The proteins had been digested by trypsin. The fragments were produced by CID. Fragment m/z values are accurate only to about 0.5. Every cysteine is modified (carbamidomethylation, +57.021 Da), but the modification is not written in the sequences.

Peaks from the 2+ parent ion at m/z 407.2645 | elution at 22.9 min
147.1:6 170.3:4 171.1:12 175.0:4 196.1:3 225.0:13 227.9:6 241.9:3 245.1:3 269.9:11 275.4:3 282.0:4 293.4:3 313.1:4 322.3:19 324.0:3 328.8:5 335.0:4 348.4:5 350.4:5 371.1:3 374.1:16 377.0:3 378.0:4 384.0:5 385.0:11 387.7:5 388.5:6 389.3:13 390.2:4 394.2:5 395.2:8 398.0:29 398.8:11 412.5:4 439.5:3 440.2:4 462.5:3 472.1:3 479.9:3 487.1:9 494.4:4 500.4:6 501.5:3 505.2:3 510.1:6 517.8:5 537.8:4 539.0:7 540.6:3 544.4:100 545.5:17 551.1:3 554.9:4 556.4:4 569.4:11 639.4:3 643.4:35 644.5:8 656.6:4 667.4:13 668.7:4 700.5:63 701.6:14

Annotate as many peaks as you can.
147.1 is y1 +K, 374.1 is y3 +VQ, 487.1 is y4 +I, 544.4 is y5 +G, 643.4 is y6 +V, 322.3 is y6^2, 700.5 is y7 +G, 171.1 is b2 +IG, 440.2 is b5 +VGI, 667.4 is b7 +VQ, 398.0 is precursor-H2O^2, 545.5 is y5 M+1, 644.5 is y6 M+1, 701.6 is y7 M+1

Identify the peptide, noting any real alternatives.
IGVGIVQK
Confidence in the match: 0.99

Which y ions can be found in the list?
y1, y3, y4, y5, y6 and y7.

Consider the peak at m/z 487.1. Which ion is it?
The peak at m/z 487.1 belongs to y4, i.e. the last 4 residues (IVQK), charge 1+.

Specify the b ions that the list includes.
b2, b5 and b7.

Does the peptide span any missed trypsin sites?
No, none.